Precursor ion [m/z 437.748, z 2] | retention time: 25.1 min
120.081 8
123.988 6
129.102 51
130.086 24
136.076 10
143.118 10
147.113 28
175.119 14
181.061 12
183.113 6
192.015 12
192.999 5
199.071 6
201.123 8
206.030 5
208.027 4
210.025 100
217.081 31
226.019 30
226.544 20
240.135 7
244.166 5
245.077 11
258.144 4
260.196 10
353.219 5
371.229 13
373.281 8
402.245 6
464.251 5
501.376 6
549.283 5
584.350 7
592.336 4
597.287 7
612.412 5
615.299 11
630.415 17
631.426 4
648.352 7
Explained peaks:
147.11 y_1
260.20 y_2
373.28 y_3
501.38 y_4
630.42 y_5
245.08 b_2
615.30 b_5
129.10 y_1-H2O
130.09 y_1-NH3
612.41 y_5-H2O
371.23 y_6-H2O++
597.29 b_5-H2O
217.08 a_2
Best match: DEEKLLK [high, 99%]
Modified residues: none
Monoisotopic mass: 873.4807 Da
Explained intensity: 41%
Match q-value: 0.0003
Source protein: S-adenosylmethionine synthase (metK, A0ABX5QPY5)
Protein's organism: Fervidobacterium changbaicum
Precursor neutral mass: 873.481 Da
Termini: one end was not made by the enzyme
Stretches of unproven order: D1-E2

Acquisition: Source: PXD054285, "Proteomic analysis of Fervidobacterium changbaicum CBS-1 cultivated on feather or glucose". The sample was taken from Fervidobacterium changbaicum. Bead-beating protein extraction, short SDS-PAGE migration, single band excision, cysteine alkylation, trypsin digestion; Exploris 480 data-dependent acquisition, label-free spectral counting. Experimental condition: strain: CBS-1; genome: CP026721. The protease used was trypsin. Spectra were acquired on Orbitrap Exploris 480.